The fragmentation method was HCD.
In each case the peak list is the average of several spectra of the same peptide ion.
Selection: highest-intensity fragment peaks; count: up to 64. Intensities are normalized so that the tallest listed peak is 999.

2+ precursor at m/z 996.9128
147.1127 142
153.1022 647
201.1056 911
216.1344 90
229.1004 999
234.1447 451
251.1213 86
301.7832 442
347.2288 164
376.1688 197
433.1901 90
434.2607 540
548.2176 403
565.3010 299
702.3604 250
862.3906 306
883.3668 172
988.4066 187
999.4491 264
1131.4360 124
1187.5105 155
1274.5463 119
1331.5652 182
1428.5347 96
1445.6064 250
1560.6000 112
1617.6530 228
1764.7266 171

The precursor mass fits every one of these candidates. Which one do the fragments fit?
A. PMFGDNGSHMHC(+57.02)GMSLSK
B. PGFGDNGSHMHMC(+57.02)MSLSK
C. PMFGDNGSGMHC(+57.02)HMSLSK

Candidate C.

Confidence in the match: very strong, 99%
Marked peaks: 229.1004 (b(2)), 201.1056 (a(2)), 434.2607 (y(4)), 234.1447 (y(2)), 548.2176 (b(5)), 862.3906 (y(7)), 565.3010 (y(5)), 999.4491 (y(8)), 702.3604 (y(6)), 1445.6064 (y(13)), 1617.6530 (y(15)), 376.1688 (b(3)), 988.4066 (precursor-NH3^2+), 1331.5652 (y(12)), 1764.7266 (y(16)), 347.2288 (y(3)), 1187.5105 (y(10)), 147.1127 (y(1)), 1131.4360 (b(11)), 1274.5463 (y(11)), 1428.5347 (b(13)), 433.1901 (b(4)), 216.1344 (y(2)-H2O)